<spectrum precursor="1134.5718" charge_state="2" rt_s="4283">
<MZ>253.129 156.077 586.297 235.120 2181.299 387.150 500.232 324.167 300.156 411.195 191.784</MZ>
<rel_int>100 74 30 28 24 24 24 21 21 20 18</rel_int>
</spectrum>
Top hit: EAIDALNGMLLNGQEIYVAPH [probable]
Mods: none | Chemical formula: C100H158N26O32S | Monoisotopic mass: 2267.1256 Da | Precursor mass error: +1.5 ppm | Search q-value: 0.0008 | Protein's organism: Saccharomyces cerevisiae | Cleavage: one end was not made by the enzyme
Identified fragments:
253.129 y2
156.077 y1
586.297 y5
235.120 y2-H2O
500.232 b5
324.167 y3
300.156 internal AID
411.195 b4-H2O

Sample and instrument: Taxon: Saccharomyces cerevisiae. The sample: strain: BY4741; material: cells; genotype: ARD1-protein A tagged; treatment: bait Ard1p (NatA); extract: IgG affinity purification of translating ribosomes (sel-TRAP). The peptides result from digestion with trypsin. The fragmentation method was HCD, and the measurements were made on Q Exactive.